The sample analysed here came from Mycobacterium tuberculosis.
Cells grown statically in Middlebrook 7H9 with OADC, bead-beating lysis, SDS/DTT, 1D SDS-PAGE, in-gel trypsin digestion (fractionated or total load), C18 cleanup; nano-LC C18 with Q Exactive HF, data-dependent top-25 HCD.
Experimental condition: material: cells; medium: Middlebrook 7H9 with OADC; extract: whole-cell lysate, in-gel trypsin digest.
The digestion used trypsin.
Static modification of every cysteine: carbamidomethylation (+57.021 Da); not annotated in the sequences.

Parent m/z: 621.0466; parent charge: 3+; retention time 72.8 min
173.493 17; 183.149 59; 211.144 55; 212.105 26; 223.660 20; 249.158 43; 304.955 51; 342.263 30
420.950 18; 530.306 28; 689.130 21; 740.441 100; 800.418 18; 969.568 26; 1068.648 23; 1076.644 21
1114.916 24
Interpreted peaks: 530.306 is y6, 740.441 is y8, 969.568 is y10, 1068.648 is y11
Best candidate: AGVPLIEIVTKPIVGAGAR 60% / other 40%
Observed mass: 1860.118 Da